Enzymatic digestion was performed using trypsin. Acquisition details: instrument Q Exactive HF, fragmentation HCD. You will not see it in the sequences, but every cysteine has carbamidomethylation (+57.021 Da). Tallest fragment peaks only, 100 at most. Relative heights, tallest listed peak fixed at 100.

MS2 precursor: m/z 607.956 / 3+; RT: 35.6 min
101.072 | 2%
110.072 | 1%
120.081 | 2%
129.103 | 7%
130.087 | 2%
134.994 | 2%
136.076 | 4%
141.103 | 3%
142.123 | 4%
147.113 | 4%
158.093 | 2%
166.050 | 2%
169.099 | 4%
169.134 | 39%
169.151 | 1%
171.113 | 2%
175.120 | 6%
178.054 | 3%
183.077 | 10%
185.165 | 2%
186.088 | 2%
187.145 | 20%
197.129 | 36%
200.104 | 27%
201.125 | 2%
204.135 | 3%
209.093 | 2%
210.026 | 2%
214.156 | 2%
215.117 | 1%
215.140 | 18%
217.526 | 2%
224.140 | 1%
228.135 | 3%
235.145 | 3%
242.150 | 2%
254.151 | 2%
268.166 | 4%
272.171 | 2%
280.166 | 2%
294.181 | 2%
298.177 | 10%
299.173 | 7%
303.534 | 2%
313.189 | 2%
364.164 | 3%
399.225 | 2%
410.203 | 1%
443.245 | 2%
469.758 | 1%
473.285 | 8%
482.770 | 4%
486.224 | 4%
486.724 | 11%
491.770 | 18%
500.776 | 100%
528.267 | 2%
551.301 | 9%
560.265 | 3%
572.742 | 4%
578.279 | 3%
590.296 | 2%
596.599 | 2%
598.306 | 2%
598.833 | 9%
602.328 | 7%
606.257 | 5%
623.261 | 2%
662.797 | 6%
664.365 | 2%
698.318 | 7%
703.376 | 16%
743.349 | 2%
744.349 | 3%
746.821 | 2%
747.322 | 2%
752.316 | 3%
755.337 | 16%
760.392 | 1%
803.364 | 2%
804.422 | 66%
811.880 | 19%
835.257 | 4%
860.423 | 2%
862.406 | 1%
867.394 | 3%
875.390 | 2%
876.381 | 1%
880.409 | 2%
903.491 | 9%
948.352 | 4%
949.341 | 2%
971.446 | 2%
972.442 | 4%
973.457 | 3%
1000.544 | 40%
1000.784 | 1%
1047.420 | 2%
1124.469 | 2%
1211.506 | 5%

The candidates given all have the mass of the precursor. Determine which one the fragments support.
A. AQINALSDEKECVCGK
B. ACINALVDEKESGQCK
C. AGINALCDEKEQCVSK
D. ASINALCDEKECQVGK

It's A: AQINALSDEKECVCGK.

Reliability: confident
Marked peaks:
* 101.072 = imm. Q
* 129.103 = y1-H2O+
* 130.087 = y1-NH3+
* 147.113 = y1+
* 183.077 = b2-NH3+
* 200.104 = b2+
* 204.135 = y2+
* 313.189 = b3+
* 364.164 = y3+
* 410.203 = b4-NH3+
* 606.257 = y10++
* 623.261 = y5+
* 662.797 = y11++
* 698.318 = y12++
* 746.821 = y13-NH3++
* 747.322 = y13-NH3++ isotope
* 752.316 = y6+
* 755.337 = y13++
* 803.364 = y14-NH3++
* 811.880 = y14++
* 862.406 = y7-H2O+
* 867.394 = y15-NH3++
* 880.409 = y7+
* 1124.469 = y9+
* 1211.506 = y10+